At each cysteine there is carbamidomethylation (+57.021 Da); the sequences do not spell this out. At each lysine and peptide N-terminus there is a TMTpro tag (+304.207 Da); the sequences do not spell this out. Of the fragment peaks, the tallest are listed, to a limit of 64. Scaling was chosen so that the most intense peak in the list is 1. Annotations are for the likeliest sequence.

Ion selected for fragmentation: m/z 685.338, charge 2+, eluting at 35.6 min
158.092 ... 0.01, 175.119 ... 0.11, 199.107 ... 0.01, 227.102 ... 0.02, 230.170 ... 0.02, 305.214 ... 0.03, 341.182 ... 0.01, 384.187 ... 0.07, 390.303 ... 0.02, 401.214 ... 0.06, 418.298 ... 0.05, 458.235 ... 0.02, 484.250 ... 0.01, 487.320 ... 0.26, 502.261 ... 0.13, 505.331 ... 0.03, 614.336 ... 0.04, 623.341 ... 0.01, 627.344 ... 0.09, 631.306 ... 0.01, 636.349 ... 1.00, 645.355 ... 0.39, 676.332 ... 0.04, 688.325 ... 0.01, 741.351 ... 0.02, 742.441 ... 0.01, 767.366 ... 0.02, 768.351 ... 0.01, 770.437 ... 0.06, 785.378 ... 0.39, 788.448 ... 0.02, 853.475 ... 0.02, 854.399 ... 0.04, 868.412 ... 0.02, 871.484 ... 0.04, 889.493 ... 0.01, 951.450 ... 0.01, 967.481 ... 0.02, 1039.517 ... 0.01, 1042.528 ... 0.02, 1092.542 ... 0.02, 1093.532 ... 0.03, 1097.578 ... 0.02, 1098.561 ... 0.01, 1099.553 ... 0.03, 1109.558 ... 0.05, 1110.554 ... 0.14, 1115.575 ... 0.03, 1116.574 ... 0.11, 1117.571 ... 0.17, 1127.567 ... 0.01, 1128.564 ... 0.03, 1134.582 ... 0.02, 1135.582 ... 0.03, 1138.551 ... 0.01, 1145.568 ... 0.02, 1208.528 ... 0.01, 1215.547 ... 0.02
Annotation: 175.12 -> y(1) +R; 401.21 -> y(3) +PE; 502.26 -> y(4) +T; 631.31 -> y(5) +E; 688.33 -> y(6) +G; 785.38 -> y(7) +P; 418.30 -> b(1) +L; 868.41 -> b(5); 158.09 -> y(1)-NH3; 384.19 -> y(3)-NH3; 484.25 -> y(4)-H2O; 767.37 -> y(7)-H2O; 768.35 -> y(7)-NH3; 854.40 -> y(8)-H3PO4; 487.32 -> b(2)-H3PO4; 770.44 -> b(5)-H3PO4; 871.48 -> b(6)-H3PO4; 951.45 -> b(6)-H2O; 1097.58 -> b(8)-H3PO4; 390.30 -> a(1); 636.35 -> precursor-H3PO4 2+; 676.33 -> precursor-H2O 2+; 199.11 -> internal-TP; 227.10 -> internal-PE; 305.21 -> tag ion
Proposed sequence: LS(ph)PGETPER
Probability: 0.99
Mods: phosphorylation on S2; Monoisotopic mass: 1368.6611 Da; Explained intensity: 62%; Backbone bonds with an ion: 7 of 8; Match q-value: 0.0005

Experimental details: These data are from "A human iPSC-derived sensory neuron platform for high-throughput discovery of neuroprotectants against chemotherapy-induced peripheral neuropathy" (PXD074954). Derived from Homo sapiens. The sample: run type: fraction series; extract: Fe-NTA phosphopeptide enrichment; fraction: 19. Proteins were cut into peptides with trypsin. Run on Orbitrap Ascend, fragmented with HCD.